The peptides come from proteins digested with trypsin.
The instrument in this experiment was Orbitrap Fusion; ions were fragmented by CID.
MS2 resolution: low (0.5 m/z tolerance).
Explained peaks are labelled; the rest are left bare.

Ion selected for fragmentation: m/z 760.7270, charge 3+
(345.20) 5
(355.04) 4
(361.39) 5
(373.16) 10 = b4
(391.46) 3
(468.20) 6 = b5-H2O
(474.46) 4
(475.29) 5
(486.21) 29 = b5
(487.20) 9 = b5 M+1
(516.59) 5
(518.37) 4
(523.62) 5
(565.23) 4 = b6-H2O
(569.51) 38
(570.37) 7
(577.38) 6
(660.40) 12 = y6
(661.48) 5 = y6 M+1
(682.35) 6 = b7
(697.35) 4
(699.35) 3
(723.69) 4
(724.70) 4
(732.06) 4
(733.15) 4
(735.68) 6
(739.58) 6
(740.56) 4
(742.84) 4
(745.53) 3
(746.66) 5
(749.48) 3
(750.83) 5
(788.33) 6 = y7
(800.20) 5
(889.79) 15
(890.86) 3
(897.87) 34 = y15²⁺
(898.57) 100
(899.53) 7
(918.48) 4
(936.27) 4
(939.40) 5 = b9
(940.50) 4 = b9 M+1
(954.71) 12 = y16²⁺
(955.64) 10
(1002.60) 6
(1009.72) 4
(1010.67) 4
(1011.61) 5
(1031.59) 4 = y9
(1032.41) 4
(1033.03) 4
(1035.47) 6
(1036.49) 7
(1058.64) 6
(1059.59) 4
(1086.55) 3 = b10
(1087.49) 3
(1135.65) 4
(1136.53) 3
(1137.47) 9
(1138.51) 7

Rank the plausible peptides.
SEGVIPVEQFYNEQGELTIK [99%]

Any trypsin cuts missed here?
None present.

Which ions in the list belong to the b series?
b4, b5, b7, b9 and b10.

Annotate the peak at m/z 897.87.
The peak at m/z 897.87 is y15²⁺: the last 15 residues (PVEQFYNEQGELTIK), charge 2+.

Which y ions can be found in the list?
y6, y7, y9, y15 and y16.